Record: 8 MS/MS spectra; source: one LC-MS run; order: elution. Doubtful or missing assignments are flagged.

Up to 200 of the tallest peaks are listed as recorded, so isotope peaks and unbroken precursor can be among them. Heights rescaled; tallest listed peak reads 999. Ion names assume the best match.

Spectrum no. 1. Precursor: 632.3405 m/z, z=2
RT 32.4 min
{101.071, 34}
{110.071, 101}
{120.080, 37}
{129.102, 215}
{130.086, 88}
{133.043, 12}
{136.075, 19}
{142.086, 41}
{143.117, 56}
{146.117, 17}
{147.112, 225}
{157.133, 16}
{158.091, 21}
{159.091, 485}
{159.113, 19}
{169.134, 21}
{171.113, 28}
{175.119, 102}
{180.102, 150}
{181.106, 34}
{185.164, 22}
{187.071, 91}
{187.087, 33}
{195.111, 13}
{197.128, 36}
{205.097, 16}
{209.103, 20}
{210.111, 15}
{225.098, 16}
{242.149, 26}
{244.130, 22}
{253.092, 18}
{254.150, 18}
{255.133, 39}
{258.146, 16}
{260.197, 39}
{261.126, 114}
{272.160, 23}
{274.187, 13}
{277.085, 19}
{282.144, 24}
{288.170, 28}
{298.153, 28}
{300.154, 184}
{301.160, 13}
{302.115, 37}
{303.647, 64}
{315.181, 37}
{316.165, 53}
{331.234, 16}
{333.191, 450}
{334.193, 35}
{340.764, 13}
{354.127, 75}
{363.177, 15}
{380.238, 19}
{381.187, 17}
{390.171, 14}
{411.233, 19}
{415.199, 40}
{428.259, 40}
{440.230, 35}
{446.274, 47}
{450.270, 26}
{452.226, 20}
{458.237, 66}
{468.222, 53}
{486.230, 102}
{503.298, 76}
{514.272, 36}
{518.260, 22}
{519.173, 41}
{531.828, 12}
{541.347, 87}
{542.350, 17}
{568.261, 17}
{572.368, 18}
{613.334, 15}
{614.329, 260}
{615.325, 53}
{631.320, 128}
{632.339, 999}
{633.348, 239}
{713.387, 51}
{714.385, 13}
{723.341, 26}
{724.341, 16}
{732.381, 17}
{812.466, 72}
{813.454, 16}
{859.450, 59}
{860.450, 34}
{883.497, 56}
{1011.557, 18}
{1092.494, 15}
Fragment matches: precursor²⁺ 632.339, y1 175.119, imm H 110.071, y5 541.347, y8 812.466, b9-H2O²⁺ 458.237, y9 883.497, y7 713.387, y4 428.259, b7 723.341, b2 244.130, y1-NH3 158.091, b4 452.226, y4-NH3 411.233, a1 159.113, y5 iso1 542.350, b3 381.187, b7 iso1 724.341, b3-H2O 363.177, y7 iso1 714.385, y2 274.187
Likeliest peptide: K[Carboxymethyl]GHAVGDIPGVR, probability 0.25
Measured neutral mass: 1262.666 Da

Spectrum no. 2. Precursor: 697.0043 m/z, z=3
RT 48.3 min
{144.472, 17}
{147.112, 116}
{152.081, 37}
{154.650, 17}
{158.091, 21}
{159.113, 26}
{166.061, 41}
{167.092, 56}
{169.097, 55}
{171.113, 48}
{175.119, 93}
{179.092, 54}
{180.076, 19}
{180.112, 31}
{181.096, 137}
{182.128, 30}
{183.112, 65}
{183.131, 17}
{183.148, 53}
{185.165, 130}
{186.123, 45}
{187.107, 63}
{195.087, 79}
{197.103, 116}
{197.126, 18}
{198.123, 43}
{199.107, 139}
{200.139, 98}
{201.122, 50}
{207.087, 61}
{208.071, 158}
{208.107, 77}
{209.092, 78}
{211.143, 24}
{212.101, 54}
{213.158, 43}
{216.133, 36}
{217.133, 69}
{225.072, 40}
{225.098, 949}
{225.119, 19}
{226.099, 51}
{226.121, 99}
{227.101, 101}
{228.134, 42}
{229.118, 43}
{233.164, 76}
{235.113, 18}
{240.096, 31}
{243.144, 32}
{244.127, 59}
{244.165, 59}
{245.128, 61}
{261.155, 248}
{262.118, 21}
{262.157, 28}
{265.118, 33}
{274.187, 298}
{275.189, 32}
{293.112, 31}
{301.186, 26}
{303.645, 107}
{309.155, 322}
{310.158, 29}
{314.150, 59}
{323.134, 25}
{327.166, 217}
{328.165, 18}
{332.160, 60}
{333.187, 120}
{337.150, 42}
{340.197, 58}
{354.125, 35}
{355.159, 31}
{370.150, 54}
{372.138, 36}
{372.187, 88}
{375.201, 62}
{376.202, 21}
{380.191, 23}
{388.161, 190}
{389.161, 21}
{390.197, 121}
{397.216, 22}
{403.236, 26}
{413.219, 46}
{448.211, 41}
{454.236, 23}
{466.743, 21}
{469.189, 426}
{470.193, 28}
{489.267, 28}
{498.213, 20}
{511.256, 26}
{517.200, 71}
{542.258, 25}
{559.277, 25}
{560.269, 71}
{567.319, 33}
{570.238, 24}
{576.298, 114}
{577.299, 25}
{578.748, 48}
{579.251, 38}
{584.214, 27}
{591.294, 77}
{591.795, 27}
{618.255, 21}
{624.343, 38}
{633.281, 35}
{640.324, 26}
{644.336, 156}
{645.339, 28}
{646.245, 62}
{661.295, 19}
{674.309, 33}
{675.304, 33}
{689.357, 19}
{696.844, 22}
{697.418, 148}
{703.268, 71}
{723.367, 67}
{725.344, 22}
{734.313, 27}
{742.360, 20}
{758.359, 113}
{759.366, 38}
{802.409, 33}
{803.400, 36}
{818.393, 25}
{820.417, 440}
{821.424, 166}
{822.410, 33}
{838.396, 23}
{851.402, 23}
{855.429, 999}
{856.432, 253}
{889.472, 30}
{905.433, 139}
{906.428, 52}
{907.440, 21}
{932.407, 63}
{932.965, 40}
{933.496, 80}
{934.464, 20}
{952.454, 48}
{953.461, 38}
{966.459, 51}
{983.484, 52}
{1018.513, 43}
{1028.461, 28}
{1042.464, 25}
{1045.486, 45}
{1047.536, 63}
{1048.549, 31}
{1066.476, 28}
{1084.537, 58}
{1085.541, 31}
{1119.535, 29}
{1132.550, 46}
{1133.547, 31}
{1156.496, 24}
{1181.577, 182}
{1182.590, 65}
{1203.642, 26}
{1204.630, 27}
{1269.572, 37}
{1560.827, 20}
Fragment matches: b2 225.098, y7 820.417, y2 261.155, b3 388.161, y7 iso1 821.424, y3 390.197, a2 197.103, y1 147.112, y5 576.298, y3-H2O 372.187, y8 933.496, b4 517.200, int. PFSVE 560.269, b6 703.268, y6 723.367, y9 1047.536, b5 646.245, b2-H2O 207.087, int. PFS 332.160, y2-NH3 244.127, int. PFS-H2O 314.150, int. PGK[Carbamidomethyl] 340.197, int. GPG 212.101, b3-H2O 370.150, b2 iso1 226.099, b10²⁺ 578.748, y16²⁺ 932.965, b10²⁺ iso1 579.251, b11 1269.572, y7-NH3 803.400, int. PFSVEN 674.309, b12-NH3²⁺ 675.304, int. PGK[Carbamidomethyl]NL 567.319, y7-H2O 802.409, y2-H2O 243.144, y9 iso1 1048.549, y2 iso1 262.157, y4 489.267, y5-NH3 559.277, y5 iso1 577.299, b9 1042.464, b10 1156.496, b10-NH3²⁺ 570.238, int. GPGK[Carbamidomethyl] 397.216, b3 iso1 389.161, a5 618.255
Likeliest peptide: SHYEEGPGK[Carbamidomethyl]NLPFSVENK, probability 0.70
Measured neutral mass: 2087.991 Da

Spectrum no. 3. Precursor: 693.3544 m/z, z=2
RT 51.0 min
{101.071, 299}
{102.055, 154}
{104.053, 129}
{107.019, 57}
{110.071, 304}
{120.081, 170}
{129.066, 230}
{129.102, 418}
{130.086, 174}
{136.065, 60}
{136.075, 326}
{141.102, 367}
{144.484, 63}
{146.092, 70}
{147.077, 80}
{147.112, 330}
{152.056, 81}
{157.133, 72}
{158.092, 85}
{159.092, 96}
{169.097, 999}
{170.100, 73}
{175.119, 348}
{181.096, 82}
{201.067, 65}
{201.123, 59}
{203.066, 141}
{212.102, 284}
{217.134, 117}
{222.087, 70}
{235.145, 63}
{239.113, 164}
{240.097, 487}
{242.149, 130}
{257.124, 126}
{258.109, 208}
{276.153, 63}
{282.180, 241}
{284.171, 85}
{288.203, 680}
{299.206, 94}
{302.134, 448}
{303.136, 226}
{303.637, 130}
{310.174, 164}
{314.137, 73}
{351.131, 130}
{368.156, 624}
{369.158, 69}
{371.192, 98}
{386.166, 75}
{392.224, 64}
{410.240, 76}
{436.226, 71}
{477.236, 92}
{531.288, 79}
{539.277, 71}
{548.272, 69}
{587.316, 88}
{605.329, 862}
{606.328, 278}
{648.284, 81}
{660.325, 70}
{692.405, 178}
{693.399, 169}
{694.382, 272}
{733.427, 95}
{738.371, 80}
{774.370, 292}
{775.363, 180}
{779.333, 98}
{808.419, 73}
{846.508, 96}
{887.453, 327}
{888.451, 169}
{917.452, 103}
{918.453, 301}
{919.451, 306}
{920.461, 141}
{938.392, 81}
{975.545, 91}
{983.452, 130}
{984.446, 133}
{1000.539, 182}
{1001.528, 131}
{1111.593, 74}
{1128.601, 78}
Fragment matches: y2 288.203, b3-H2O 368.156, b2-NH3 240.097, y1 175.119, y7 887.453, a1 101.071, y6 774.370, y8 1000.539, y7 iso1 888.451, b2-H2O 239.113, imm E 102.055, b8 984.446, b2 257.124, int. QQ[Deamidated]L 371.192, y1-NH3 158.092, y4 531.288, b3 386.166, y5 660.325, b3-H2O iso1 369.158
Likeliest peptide: QQQ[Deamidated]LLNEENLR, probability 0.50; or QQ[Deamidated]QLLNEENLR, probability 0.25; or Q[Deamidated]QQLLNEENLR, probability 0.20
The doubt is over which residue is modified.
Measured neutral mass: 1384.694 Da

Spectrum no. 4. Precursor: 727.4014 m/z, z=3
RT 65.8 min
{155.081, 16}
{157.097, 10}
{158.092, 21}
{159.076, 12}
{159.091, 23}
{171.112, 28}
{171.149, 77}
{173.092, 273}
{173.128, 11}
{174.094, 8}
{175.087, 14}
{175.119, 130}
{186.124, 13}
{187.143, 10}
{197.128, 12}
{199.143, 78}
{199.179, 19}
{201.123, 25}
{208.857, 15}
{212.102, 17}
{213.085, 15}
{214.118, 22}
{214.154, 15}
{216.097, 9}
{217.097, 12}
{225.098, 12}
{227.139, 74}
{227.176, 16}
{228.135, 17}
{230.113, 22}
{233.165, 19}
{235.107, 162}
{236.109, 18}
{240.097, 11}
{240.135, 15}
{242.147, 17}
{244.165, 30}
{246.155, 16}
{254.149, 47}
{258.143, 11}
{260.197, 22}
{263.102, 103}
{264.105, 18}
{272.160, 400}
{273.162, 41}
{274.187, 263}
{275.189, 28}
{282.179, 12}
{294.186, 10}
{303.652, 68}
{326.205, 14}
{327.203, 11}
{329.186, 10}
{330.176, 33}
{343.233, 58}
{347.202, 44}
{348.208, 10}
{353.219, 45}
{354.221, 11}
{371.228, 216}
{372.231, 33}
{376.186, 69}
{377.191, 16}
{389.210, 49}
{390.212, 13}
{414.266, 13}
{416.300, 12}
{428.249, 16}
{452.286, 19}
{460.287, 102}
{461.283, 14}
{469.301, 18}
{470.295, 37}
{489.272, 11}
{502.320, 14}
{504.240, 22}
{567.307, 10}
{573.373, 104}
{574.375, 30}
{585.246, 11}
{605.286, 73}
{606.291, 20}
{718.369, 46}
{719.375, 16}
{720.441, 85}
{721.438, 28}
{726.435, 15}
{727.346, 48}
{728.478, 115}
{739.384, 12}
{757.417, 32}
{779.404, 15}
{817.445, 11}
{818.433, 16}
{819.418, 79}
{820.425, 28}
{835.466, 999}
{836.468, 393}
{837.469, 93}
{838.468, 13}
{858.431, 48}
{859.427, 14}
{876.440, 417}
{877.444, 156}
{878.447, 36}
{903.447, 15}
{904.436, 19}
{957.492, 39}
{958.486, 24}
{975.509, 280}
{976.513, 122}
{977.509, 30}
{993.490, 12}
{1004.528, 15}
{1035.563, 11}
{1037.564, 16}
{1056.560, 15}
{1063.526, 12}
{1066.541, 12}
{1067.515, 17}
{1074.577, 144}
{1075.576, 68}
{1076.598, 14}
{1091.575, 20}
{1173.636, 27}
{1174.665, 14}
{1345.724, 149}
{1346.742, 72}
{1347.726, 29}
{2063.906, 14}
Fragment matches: -
Likeliest peptide: not identified
Measured neutral mass: 2179.182 Da

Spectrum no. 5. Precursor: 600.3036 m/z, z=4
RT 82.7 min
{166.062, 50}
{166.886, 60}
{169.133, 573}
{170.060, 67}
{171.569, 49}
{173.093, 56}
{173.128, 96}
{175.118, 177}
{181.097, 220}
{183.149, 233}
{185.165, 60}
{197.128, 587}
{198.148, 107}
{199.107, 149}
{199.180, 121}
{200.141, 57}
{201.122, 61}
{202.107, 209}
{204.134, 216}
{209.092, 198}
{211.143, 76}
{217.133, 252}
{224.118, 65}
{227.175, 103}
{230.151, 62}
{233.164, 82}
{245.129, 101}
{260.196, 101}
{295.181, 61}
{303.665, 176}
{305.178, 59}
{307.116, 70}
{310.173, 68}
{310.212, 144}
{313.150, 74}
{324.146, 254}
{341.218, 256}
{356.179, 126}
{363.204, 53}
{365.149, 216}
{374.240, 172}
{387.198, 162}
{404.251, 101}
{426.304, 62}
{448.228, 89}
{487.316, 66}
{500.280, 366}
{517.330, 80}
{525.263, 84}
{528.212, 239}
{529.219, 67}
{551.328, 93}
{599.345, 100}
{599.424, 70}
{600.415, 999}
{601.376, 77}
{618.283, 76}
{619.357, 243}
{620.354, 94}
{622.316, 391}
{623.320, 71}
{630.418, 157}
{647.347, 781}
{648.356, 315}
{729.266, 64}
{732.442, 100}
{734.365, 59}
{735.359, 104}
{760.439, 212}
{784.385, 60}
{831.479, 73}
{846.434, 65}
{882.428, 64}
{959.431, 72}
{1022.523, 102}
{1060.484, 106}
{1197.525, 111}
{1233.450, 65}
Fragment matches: -
Likeliest peptide: no reliable match
Measured neutral mass: 2397.185 Da

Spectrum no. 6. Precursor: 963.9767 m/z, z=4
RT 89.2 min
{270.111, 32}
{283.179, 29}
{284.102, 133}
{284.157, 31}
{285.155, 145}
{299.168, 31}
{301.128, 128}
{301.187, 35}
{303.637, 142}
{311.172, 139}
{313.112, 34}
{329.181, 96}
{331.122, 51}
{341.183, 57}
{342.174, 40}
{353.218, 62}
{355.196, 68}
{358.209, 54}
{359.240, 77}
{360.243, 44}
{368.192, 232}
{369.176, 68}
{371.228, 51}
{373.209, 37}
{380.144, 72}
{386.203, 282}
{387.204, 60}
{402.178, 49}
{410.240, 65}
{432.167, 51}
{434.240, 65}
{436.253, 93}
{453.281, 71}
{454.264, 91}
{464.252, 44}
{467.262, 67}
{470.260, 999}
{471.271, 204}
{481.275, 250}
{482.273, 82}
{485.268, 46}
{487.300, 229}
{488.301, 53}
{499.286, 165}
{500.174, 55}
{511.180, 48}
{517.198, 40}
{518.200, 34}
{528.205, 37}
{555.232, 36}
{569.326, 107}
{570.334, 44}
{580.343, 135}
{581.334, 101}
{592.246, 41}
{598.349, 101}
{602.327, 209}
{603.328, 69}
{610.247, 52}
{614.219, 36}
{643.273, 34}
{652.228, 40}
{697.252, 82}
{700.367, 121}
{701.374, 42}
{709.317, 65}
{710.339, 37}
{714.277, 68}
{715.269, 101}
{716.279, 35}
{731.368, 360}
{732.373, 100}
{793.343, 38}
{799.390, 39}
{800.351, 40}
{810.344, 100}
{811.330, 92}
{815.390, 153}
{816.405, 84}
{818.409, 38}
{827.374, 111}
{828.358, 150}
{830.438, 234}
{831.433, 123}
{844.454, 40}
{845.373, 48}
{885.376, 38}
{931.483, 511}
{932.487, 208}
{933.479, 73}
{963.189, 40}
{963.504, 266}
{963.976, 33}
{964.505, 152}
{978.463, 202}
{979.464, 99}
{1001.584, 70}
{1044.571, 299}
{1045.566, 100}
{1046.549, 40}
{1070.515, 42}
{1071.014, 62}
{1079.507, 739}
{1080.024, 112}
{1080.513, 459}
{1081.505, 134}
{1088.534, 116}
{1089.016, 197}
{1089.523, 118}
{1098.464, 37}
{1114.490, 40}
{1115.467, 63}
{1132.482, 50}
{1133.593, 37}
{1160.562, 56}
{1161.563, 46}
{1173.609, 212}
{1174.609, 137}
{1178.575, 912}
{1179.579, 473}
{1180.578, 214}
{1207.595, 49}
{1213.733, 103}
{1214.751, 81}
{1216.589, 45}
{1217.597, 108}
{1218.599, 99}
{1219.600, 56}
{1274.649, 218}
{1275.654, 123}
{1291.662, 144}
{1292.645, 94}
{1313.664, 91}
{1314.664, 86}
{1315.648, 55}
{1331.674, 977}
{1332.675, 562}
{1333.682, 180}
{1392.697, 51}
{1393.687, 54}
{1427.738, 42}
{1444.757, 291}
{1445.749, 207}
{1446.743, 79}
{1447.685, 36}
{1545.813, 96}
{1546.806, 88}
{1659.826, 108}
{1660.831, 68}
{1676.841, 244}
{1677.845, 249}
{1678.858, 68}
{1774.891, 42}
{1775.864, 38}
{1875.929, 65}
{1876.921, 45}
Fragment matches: y12 1331.674, y19-H2O²⁺ 1079.507, y12 iso1 1332.675, y8 931.483, y6 731.368, y9 1044.571, y13 1444.757, int. NTLG 386.203, y7 830.438, y4 487.300, y11 1274.649, y10 1173.609, y5 602.327, y8 iso1 932.487, y13 iso1 1445.749, y12 iso2 1333.682, int. NTL-H2O 311.172, y10 iso1 1174.609, y11 iso1 1275.654, y19²⁺ 1088.534, y19-NH3²⁺ 1080.024, y9 iso1 1045.566, y6 iso1 732.373, y14 1545.813, int. NTL 329.181, y12-H2O 1313.664, y14 iso1 1546.806, y12-H2O iso1 1314.664, y13 iso2 1446.743, y3 359.240, y5 iso1 603.328, y17 1875.929, int. NTLG iso1 387.204, y4 iso1 488.301, int. NTD 331.122, int. WNT 402.178, y17 iso1 1876.921, y16 1774.891, y13-NH3 1427.738, int. TLGT 373.209, int. NTD-H2O 313.112
Likeliest peptide: YRWTEYGLTFTEKWNTDNTLGTEITVEDQLAR selected as M+2, probability 0.65; or YRWTEYGLTFTEKWN[Deamidated]TDNTLGTEITVEDQLAR selected as M+1, probability 0.15
Either deamidation, or the instrument picked a heavier isotope.
Measured neutral mass: 3851.878 Da (M+2 peak)

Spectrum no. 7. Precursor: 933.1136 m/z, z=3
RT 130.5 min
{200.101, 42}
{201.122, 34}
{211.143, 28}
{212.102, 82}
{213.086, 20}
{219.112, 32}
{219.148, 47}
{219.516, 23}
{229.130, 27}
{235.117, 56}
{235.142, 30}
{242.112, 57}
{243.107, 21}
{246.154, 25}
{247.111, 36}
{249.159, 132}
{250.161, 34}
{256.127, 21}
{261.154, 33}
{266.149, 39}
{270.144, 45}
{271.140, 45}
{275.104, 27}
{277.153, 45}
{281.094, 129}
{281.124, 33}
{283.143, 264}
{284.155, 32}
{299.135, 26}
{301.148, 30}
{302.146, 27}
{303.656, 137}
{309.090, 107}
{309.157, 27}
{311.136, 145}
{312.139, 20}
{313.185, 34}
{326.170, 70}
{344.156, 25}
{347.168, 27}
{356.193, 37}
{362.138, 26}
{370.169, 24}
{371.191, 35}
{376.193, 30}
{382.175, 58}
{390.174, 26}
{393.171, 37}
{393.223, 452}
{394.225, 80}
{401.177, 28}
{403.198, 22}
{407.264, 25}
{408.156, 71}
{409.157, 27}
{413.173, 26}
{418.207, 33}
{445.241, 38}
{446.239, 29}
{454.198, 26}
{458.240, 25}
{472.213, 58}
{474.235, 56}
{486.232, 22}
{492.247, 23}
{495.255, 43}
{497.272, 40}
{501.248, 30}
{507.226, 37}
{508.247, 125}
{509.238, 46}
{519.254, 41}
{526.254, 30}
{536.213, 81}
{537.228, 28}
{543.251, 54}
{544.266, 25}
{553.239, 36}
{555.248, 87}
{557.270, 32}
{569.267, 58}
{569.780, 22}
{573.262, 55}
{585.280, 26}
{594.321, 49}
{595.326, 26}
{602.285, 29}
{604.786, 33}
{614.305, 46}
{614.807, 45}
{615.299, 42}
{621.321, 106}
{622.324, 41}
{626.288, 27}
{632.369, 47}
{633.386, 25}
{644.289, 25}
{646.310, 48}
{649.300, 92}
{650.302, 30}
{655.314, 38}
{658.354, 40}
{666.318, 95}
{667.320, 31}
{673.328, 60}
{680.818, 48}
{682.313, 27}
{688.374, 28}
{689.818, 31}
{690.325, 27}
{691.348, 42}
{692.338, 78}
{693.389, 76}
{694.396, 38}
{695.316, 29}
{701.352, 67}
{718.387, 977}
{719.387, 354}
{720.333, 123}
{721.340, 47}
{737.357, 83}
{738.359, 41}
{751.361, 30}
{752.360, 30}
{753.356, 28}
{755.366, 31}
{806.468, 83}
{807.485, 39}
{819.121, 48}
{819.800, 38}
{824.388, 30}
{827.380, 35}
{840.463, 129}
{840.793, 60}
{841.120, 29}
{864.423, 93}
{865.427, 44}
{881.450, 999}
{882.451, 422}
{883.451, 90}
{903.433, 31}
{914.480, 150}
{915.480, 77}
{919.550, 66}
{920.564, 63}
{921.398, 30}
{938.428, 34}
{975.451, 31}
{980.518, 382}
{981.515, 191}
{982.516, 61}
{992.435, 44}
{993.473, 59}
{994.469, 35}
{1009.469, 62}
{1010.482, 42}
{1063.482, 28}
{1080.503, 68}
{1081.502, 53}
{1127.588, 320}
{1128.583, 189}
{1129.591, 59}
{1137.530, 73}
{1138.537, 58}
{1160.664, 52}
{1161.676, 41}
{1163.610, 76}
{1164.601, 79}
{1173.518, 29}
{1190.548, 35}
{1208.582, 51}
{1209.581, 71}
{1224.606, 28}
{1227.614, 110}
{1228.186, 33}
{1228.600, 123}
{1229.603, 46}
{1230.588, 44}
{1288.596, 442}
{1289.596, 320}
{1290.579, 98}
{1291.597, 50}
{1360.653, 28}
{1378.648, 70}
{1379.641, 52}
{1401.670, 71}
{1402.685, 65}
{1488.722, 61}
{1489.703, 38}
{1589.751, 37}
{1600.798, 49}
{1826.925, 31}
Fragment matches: -
Likeliest peptide: unassigned
Measured neutral mass: 2796.319 Da

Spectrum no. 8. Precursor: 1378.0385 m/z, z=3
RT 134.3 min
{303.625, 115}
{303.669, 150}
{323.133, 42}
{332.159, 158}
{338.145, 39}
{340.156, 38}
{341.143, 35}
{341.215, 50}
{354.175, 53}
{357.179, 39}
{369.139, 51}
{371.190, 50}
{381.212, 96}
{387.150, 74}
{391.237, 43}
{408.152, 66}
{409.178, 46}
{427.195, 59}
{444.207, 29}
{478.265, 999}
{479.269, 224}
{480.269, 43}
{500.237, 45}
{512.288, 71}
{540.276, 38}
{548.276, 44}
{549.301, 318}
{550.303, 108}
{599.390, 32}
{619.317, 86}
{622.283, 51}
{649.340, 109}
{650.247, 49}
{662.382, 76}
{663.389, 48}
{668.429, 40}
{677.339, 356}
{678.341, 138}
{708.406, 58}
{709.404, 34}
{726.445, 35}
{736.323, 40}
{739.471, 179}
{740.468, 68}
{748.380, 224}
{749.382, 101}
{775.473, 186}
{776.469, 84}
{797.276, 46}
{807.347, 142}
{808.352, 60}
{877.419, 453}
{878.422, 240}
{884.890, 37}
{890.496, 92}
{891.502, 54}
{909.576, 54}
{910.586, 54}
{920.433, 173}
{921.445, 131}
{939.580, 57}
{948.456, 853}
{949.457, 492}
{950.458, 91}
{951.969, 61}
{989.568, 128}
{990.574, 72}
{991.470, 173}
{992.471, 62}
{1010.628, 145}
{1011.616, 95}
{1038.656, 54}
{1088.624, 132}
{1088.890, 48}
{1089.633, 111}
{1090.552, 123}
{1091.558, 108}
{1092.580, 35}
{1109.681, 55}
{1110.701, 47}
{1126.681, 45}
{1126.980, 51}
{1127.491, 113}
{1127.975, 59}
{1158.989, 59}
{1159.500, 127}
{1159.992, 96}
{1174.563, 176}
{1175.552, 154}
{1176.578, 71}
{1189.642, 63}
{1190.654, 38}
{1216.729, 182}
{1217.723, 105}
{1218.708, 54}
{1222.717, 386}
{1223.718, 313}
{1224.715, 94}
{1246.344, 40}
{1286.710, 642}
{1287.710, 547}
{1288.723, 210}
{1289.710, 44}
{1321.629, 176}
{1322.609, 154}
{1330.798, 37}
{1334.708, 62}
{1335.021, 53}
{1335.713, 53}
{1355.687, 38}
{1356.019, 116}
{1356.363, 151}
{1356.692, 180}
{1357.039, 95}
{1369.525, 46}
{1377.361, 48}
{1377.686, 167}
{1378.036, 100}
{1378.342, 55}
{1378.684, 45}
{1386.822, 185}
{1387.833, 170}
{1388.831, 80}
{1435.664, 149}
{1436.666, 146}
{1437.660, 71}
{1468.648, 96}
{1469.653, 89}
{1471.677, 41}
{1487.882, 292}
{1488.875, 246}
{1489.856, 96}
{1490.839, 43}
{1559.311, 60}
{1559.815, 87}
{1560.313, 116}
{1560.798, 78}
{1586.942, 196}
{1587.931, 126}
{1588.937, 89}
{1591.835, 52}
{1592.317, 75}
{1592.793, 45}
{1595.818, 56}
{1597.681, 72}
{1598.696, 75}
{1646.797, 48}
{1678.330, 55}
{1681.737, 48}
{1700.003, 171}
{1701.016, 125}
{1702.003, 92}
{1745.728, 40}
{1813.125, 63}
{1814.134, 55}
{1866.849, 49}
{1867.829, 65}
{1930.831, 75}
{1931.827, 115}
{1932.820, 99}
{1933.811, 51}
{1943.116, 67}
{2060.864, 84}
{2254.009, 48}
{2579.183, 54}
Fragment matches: y4 478.265, b9-H2O 948.456, b9-H2O iso1 949.457, b8-H2O 877.419, b6-H2O 677.339, y5 549.301, y14 1487.882, y14 iso1 1488.875, b8-H2O iso1 878.422, y4 iso1 479.269, b7-H2O 748.380, y15 1586.942, y7 775.473, y13 1386.822, y11 1216.729, precursor-CH4SO³⁺ iso1 1356.692, b11-H2O 1174.563, b12-H2O 1321.629, y16 1700.003, y13 iso1 1387.833, int. APY 332.159, b23²⁺ 1322.609, precursor-CH4SO³⁺ 1356.363, b6-H2O iso1 678.341, y10 1088.624, y9 989.568, y16 iso1 1701.016, y10 iso1 1089.633, y5 iso1 550.303, y11 iso1 1217.723, b7-H2O iso1 749.382, b13-H2O 1468.648, y3 381.212, y8 890.496, b9-H2O iso2 950.458, b13-H2O iso1 1469.653, int. PIHAEA 619.317, y13 iso2 1388.831, y6 662.382, b14-H2O iso1 1598.696, int. EQE 387.150, y9 iso1 990.574, b14-H2O 1597.681, y17 1813.125, b4-H2O 427.195, y17 iso1 1814.134, y8 iso1 891.502, int. EQE-H2O 369.139, int. QEI 371.190, int. PEFM[Oxidation]E 650.247, y6 iso1 663.389, y4 iso2 480.269, int. HAE 338.145, int. VEQ 357.179, b5-H2O 540.276, int. SVEQ 444.207
Likeliest peptide: Q[Deamidated]FAPIHAEAPEFM[Oxidation]EMSVEQEILVTGIKVVDLLAPYAK selected as M+1, probability 0.55; or QFAPIHAEAPEFM[Oxidation]EMSVEQEILVTGIKVVDLLAPYAK selected as M+2, probability 0.25
Either deamidation, or the instrument picked a heavier isotope.
Measured neutral mass: 4131.094 Da (M+1 peak)

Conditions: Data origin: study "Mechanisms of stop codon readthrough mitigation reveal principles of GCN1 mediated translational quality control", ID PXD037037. The study's record names Caenorhabditis elegans and Homo sapiens. Digestion enzyme: trypsin. Instrument: Q Exactive HF; fragmentation: HCD.